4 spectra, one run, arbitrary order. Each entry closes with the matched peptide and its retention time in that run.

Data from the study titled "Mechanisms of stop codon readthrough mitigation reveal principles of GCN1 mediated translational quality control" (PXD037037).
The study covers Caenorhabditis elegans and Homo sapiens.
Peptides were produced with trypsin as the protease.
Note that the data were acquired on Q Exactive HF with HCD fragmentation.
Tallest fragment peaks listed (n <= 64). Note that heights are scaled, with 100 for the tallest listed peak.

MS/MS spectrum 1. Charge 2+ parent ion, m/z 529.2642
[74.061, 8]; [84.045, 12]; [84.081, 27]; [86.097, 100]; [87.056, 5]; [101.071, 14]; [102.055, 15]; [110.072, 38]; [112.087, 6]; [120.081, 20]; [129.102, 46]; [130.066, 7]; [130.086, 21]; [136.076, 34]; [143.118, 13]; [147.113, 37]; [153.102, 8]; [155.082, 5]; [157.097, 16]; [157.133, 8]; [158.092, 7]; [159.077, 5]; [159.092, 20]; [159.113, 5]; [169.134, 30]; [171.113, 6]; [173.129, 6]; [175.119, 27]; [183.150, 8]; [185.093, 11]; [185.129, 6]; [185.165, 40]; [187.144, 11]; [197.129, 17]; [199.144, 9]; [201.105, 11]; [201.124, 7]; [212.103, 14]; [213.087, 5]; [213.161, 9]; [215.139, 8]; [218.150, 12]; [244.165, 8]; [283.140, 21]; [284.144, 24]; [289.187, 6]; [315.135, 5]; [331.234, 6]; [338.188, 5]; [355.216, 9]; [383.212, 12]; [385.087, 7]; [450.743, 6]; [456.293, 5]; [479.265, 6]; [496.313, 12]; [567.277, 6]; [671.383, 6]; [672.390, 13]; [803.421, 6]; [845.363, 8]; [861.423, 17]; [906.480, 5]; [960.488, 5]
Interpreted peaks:
- 147.113: y1
- 218.150: y2
- 289.187: y3
- 567.277: y5
- 284.144: y5++
- 845.363: y7
- 213.161: b2
- 129.102: y1-H2O
- 130.086: y1-NH3
- 201.124: y2-NH3
- 185.165: a2
- 84.081: immonium K-NH3
- 86.097: immonium L/I
- 136.076: immonium Y
Candidate peptides: {"VLYDYDAAK": 0.99}
RT (min): 57.7

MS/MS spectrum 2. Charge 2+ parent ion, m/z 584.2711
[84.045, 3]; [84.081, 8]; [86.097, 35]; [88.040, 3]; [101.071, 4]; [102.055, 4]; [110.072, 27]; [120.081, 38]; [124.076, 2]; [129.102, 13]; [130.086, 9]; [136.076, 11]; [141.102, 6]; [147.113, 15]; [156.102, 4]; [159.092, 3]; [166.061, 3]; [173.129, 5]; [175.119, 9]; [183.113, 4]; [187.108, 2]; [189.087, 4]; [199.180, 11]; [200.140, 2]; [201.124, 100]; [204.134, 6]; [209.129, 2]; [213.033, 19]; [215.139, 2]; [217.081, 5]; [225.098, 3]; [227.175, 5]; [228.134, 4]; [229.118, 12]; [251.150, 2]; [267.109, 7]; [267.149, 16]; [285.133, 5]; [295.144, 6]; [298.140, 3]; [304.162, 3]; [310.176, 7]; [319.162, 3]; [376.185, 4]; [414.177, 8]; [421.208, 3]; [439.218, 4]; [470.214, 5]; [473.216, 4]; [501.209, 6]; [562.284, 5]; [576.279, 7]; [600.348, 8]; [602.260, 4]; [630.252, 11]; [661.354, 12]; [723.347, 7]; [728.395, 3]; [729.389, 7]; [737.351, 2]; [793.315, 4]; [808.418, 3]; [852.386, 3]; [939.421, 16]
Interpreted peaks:
- 147.113: y1
- 310.176: y2
- 439.218: y3
- 576.279: y4
- 723.347: y5
- 852.386: y6
- 939.421: y7
- 470.214: y7++
- 229.118: b2
- 129.102: y1-H2O
- 130.086: y1-NH3
- 421.208: y3-H2O
- 298.140: b3-H2O
- 88.040: a1
- 201.124: a2
- 189.087: int(SE-CO)
- 217.081: int(SE)
- 267.109: int(HE)
- 285.133: int(FH)
- 414.177: int(EFH)
- 501.209: int(SEFH)
- 84.045: immonium E-H2O
- 84.081: immonium K-NH3
- 86.097: immonium L/I
- 102.055: immonium E
- 110.072: immonium H
- 120.081: immonium F
- 136.076: immonium Y
Candidate peptides: {"DISEFHEYK": 0.99}
RT (min): 53.4

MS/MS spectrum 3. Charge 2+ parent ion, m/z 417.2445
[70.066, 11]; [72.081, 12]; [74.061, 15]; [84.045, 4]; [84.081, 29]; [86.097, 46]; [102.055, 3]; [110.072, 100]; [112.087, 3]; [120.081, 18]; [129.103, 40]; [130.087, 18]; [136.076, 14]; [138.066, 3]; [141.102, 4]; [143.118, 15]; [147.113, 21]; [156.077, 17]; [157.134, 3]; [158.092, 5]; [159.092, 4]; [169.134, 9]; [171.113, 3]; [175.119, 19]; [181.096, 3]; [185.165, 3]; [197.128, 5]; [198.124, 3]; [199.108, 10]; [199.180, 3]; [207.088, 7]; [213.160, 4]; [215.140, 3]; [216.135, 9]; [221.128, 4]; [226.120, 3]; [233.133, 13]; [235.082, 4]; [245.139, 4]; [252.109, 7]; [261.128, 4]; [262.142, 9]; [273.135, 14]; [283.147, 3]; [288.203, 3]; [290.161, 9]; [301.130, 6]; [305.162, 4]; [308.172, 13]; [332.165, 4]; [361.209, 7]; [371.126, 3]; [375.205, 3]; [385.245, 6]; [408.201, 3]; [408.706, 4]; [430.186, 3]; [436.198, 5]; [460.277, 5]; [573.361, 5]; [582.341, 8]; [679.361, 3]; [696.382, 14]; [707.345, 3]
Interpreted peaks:
- 147.113: y1
- 262.142: y2
- 361.209: y3
- 460.277: y4
- 573.361: y5
- 261.128: b2
- 129.103: y1-H2O
- 130.087: y1-NH3
- 197.128: b2-CH4SO
- 233.133: a2
- 385.245: prec-CH4SO++
- 72.081: immonium V
- 84.081: immonium K-NH3
- 86.097: immonium L/I
Candidate peptides: {"M[Oxidation]LLVVDK": 0.99}
RT (min): 60.4

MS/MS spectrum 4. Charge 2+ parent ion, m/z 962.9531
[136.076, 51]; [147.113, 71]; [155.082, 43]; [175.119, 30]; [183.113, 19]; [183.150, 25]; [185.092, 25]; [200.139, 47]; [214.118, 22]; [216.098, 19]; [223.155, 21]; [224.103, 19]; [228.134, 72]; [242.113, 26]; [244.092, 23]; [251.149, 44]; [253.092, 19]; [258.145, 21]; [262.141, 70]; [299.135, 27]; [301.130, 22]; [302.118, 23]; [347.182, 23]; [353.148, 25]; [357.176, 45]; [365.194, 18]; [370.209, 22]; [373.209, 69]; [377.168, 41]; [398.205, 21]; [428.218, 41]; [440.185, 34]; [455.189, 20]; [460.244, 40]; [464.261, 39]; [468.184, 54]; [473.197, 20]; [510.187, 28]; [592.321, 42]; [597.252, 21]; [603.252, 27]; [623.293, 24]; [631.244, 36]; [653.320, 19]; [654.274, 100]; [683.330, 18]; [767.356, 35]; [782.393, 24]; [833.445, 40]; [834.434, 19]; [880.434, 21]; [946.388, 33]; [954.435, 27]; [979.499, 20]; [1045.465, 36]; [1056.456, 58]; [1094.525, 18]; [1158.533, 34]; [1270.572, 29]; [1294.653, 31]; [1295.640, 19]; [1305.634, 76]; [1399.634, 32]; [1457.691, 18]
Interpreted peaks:
- 147.113: y1
- 262.141: y2
- 377.168: y3
- 597.252: y5
- 654.274: y6
- 767.356: y7
- 880.434: y8
- 979.499: y9
- 1094.525: y10
- 1294.653: y12
- 216.098: b2
- 468.184: b4
- 631.244: b5
- 946.388: b8
- 1045.465: b9
- 1158.533: b10
- 440.185: a4
- 603.252: a5
- 954.435: prec-NH3++
- 228.134: int(IGG)
- 136.076: immonium Y
Candidate peptides: {"SQDHYTVDVLIGGYDDK": 0.99}
RT (min): 109.7